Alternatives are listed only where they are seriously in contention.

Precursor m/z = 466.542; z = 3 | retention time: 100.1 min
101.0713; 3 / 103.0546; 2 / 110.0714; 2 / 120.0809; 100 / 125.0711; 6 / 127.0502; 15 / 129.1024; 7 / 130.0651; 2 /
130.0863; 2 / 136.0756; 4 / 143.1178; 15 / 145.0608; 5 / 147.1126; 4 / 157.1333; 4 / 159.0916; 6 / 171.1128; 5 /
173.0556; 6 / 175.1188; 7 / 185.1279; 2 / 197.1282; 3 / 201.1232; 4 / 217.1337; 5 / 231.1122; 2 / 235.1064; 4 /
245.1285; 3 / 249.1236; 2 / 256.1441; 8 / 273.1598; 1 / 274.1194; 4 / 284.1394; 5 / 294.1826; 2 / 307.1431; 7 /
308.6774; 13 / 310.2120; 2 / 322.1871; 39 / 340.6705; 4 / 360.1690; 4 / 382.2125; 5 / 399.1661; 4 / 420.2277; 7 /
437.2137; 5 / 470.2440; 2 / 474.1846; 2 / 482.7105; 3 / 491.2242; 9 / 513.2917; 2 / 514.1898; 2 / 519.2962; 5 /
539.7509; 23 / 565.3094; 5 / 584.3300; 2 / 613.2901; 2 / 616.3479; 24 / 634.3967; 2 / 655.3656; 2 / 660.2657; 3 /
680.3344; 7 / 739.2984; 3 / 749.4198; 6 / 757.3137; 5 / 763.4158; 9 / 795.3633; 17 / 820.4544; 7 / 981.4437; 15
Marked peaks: Imm-F = 120.0809; a(2) = 145.0608; Imm-W = 159.0916; b(2) = 173.0556; y(1) = 175.1188; internal-FP-CO = 217.1337; internal-FP = 245.1285; internal-PW-CO = 256.1441; internal-PW = 284.1394; y(2) = 322.1871; y(5)²⁺ = 340.6705; y(8)³⁺ = 360.1690; b(4)-H2O = 399.1661; y(3) = 437.2137; internal-DDKD = 474.1846; y(7)-NH3²⁺ = 482.7105; y(7)²⁺ = 491.2242; internal-PWDD = 514.1898; y(8)²⁺ = 539.7509; y(4) = 565.3094; y(9)²⁺ = 613.2901; y(5) = 680.3344; internal-PWDDKD = 757.3137; y(6) = 795.3633; y(7) = 981.4437
Likeliest peptide: GDFPWDDKDFR
Confidence: 99%
Modified residues: none | Elemental formula: C64H84N16O20 | Explained intensity: 60% | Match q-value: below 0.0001 | Source protein: Mitochondrial inner membrane m-AAA protease component AFG3L2 (Afg3l2, Q8JZQ2) | Location: 133-143 | Order taken from the database: G1-D2
Another precursor seems to contribute: GIFPVLC(cam)K [z=2] - y(1) = 147.1126; b(2) = 171.1128; y(2) = 307.1431; y(3) = 420.2277; y(4) = 519.2962; y(5) = 616.3479; y(6) = 763.4158

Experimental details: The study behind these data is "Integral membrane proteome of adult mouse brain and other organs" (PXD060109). Origin (species): Mus musculus. Experimental condition: genotype: wild type; material: spleen; extract: integral membrane fraction (carbonate-extracted); time: adult. Digestion was done with trypsin.